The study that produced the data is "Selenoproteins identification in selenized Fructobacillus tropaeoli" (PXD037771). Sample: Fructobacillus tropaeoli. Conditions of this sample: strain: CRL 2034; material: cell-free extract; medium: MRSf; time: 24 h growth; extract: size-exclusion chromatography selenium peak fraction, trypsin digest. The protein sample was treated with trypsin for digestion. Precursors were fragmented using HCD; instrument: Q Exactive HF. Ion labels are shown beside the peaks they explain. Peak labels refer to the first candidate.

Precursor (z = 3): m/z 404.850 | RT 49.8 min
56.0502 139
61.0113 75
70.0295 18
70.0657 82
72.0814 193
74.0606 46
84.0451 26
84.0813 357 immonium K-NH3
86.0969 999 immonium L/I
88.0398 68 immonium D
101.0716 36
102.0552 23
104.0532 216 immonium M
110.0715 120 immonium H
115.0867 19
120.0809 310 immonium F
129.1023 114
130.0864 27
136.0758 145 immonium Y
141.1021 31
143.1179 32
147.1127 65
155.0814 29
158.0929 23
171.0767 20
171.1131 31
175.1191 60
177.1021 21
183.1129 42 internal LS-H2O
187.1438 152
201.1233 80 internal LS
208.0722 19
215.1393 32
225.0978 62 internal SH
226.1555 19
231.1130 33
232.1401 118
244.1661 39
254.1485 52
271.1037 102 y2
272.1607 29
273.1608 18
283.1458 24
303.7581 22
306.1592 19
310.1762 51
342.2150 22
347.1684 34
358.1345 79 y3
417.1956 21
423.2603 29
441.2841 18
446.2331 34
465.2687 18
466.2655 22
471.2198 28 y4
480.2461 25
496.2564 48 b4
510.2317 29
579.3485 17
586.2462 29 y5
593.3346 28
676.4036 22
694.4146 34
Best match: KYFGMDLSHD - 0.99
Modifications: none
Calculated monoisotopic mass: 1211.5281 Da
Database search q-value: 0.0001
Protein match: Amino acid ABC transporter substrate-binding protein (FTRO_0041350, A0A3F3H1B6)
Taxon: Fructobacillus tropaeoli
Neutral mass: 1211.528 Da